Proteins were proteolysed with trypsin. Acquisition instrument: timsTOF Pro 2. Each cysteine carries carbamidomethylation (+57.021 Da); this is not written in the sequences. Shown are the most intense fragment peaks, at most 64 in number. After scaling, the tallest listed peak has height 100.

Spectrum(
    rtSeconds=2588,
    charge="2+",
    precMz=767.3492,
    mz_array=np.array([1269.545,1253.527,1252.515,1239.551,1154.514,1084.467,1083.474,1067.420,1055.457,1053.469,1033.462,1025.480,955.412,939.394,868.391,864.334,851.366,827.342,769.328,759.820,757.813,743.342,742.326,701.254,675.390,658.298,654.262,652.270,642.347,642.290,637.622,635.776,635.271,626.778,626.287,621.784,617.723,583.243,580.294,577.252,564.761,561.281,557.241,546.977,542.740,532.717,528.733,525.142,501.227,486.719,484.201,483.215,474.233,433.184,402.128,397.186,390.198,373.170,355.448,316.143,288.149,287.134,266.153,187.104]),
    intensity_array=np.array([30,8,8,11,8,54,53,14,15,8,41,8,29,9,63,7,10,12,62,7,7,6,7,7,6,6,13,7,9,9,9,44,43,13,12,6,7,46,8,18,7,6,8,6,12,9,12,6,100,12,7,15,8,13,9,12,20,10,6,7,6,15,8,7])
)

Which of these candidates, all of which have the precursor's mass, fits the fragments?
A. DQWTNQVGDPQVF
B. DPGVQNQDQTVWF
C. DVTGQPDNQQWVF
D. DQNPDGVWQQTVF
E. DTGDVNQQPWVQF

DVTGQPDNQQWVF, option C. A count of matched b and y ions gives 1 for A, 1 for B, 7 for C, 1 for D and 1 for E.

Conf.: confident
Fragment assignments:
501.227	b5
1083.474	b10
583.243	PDNQQ internal
1033.462	y8
1269.545	b11
955.412	b9
483.215	b5-H2O
287.134	TGQ internal
827.342	b8
373.170	b4
1253.527	b11-NH3 M+1
557.241	NQQW internal
1252.515	b11-NH3
316.143	b3
187.104	a2
484.201	b5-NH3
561.281	y4-H2O
288.149	a3